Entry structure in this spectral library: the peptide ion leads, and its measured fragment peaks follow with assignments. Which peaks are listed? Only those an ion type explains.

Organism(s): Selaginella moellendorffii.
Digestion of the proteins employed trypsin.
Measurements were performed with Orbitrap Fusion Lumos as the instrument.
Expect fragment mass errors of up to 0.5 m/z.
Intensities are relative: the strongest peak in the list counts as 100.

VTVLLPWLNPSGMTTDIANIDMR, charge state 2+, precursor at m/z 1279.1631
648.60 <6> = y5; 719.62 <9> = y6; 832.73 <8> = y7
904.85 <7> = b8-H2O; 922.78 <10> = b8; 947.76 <8> = y8
1016.92 <100> = y18 2+; 1036.88 <14> = b9; 1048.70 <8> = y9
1073.14 <20> = y19 2+; 1149.83 <15> = y10; 1150.93 <9> = y10 13C
1337.94 <9> = y12; 1338.91 <6> = y12 13C; 1425.00 <6> = y13
1522.00 <80> = y14; 1523.03 <57> = y14 13C; 1636.07 <54> = y15
1637.05 <29> = y15 13C; 1749.22 <13> = y16; 1750.21 <10> = y16 13C
1839.35 <6> = b17; 1840.30 <7> = b17 13C
Estimated probability: 99%

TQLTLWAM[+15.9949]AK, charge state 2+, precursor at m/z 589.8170
230.15 <18> = b2; 436.36 <23> = y4; 539.52 <16> = b5-H2O or y9 2+
557.53 <25> = b5; 580.78 <86> = prec-H2O 2+; 622.49 <46> = y5
623.43 <19> = y5 13C; 725.67 <11> = b6-H2O; 735.63 <32> = y6
736.69 <13> = y6 13C; 836.65 <62> = y7; 837.65 <25> = y7 13C
949.75 <100> = y8; 950.74 <43> = y8 13C
Estimated probability: 98%

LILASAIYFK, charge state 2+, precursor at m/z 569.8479
199.33 <8> = a2; 227.21 <10> = b2; 294.26 <2> = y2
340.38 <5> = b3; 411.40 <6> = b4; 457.19 <11> = y8 2+ or y3
480.44 <2> = b5-H2O; 498.43 <3> = b5; 560.75 <16> = prec-H2O 2+
641.57 <6> = y5; 642.57 <2> = y5 13C; 682.66 <5> = b7
728.58 <19> = y6; 729.52 <6> = y6 13C; 799.61 <24> = y7
800.64 <8> = y7 13C; 894.73 <2> = y8-H2O; 912.75 <100> = y8
913.83 <43> = y8 13C; 992.88 <3> = b9
Estimated probability: 99%

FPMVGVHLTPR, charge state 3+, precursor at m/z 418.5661
356.20 <9> = y3-NH3; 369.70 <100> = y10 3+; 373.29 <4> = y3
376.25 <4> = b3; 385.05 <10> = b7 2+; 390.42 <10> = y7 2+
440.10 <13> = y8 2+; 486.49 <8> = y4; 505.58 <91> = y9 2+
554.09 <79> = y10 2+
Estimated probability: 99%